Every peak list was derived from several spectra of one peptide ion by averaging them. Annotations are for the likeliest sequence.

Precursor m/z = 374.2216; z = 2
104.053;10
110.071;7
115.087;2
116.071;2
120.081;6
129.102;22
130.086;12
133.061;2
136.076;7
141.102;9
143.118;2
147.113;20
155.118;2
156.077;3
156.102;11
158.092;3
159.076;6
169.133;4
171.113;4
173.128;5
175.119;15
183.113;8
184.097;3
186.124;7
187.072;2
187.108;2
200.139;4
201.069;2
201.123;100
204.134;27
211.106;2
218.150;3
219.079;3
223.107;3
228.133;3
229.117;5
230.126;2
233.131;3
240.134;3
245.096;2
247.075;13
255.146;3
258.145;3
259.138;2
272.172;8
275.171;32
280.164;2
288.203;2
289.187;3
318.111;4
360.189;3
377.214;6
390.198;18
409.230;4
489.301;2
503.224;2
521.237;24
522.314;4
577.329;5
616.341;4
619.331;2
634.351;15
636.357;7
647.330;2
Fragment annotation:
175.12	y1
377.21	y3
577.33	y5
634.35	y6
171.11	b2
258.15	b3
158.09	y1-NH3
259.14	y2-NH3
360.19	y3-NH3
280.16	y5-H2O²⁺
616.34	y6-H2O
240.13	b3-H2O
143.12	a2
Assignment: LGSITTR - high, 90%
Modified residues: none
Monoisotopic mass: 746.4287 Da
Cleavages seen: 5 of 6
Organism: Escherichia coli
Order not fixed by the main ion series: none

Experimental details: The sample was taken from Escherichia coli. Fragmentation = HCD.